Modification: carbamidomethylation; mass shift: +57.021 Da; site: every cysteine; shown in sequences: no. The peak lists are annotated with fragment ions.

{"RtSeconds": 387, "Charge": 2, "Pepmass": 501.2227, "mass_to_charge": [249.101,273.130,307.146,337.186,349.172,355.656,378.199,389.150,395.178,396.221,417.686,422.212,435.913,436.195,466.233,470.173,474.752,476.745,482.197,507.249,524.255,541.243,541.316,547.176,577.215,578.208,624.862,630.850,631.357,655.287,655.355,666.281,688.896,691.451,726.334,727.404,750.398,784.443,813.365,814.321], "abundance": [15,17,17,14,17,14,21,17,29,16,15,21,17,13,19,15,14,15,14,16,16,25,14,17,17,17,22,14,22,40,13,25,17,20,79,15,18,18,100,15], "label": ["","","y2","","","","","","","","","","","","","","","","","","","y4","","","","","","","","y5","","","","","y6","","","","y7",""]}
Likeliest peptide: STSANYACK
Posterior probability: 99%
PTMs: only the fixed ones | Formula: C40H64N12O16S | Calculated mass: 1000.4284 Da | Bonds covered: 5 of 8 | Precursor neutral mass: 1000.431 Da | Order taken from the database: S1-T2, Y6-A7, C8-K9

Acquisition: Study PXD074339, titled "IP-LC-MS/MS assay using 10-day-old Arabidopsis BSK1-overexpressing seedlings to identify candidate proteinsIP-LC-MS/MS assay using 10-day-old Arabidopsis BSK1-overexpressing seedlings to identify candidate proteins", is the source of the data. The material is from Arabidopsis thaliana. The protease here was trypsin. How were the spectra acquired? On timsTOF Pro, using CID.